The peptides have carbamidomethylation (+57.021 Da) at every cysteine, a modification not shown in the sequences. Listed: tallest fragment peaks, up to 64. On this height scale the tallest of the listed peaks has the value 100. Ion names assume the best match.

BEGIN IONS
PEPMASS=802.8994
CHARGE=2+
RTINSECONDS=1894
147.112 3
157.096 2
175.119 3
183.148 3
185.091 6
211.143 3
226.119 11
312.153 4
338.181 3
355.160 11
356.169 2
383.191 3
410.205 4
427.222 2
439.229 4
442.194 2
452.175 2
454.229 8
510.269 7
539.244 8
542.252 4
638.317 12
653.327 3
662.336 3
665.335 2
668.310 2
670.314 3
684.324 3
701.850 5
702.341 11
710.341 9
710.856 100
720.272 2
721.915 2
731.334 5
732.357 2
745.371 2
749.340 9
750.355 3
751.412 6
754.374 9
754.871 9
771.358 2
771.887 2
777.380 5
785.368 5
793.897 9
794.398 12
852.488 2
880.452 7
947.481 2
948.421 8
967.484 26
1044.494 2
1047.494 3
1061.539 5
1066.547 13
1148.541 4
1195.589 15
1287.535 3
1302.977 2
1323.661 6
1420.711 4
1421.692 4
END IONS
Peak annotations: y12(2+) at 710.856, b9 at 967.484, y10 at 1195.589, y9 at 1066.547, precursor-NH3(2+) at 794.398, b6 at 638.317, PQE internal at 355.160, y12-NH3(2+) at 702.341, PQ internal at 226.119, y13(2+) 13C at 754.871, y13(2+) at 754.374, precursor-H2O(2+) at 793.897, PQEV internal at 454.229, b5 at 539.244, y7 at 880.452, y4 at 510.269, y6 at 751.412, y11 at 1323.661, b2 at 185.091, y12-H2O(2+) at 701.850, y12 at 1420.711, b4 at 410.205, b11-H2O at 1148.541, y3 at 439.229, y2 at 338.181, y11(2+) at 662.336, y1 at 175.119, y11-H2O(2+) at 653.327, y13-H2O(2+) at 745.371, a2 at 157.096, SPQE internal at 442.194
Matches:
  PSPQEVSELQATYR [0.99]
Modified residues: none
Chemical formula: C69H109N19O25
Theoretical neutral mass: 1603.7842 Da
Precursor mass error: +0.0 ppm
Explained intensity: 74%
Backbone bonds with an ion: 13 of 13
Measured neutral mass: 1603.784 Da
Order not fixed by the main ion series: none

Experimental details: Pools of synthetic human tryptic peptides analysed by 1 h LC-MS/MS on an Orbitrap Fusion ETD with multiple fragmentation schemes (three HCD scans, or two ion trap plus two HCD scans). Fragmentation used: HCD. The sample consists of synthetic peptides.